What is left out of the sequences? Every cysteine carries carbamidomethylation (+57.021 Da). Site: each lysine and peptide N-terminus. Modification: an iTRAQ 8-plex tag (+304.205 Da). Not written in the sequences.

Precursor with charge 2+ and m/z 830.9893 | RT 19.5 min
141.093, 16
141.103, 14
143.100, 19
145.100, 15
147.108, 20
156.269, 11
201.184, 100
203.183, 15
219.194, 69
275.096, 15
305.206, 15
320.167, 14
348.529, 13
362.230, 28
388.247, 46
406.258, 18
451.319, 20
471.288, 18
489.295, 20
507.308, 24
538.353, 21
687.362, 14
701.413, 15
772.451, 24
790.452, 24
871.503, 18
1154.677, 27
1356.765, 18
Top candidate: TTPSVVAYSK [99%]
Mods: only the fixed ones
Formula: C61[13C]14H125N17[15N]2O22
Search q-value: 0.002
Neutral mass: 1659.964 Da
Order taken from the database: P3-V5
Peak labels: y1 451.319, y2 538.353, y3 701.413, y4 772.451, y5 871.503, y8 1154.677, b1 406.258, b2 507.308, b5 790.452, b2-H2O 489.295

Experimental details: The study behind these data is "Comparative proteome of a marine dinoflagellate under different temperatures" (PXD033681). The sample originates from Prorocentrum donghaiense. Trizol protein extraction, reduction/alkylation, trypsin digestion, C18 desalting, iTRAQ 8-plex labelling, high-pH reversed-phase fractionation, nano-LC-MS/MS on a Q Exactive. Conditions of this sample: material: cells; medium: K medium in filtered seawater (30 psu); itraq mix: 19, 22, 25 and 28 °C, two biological replicates each. The peptides result from digestion with trypsin. Instrument used: Q Exactive. Fragmentation used: HCD.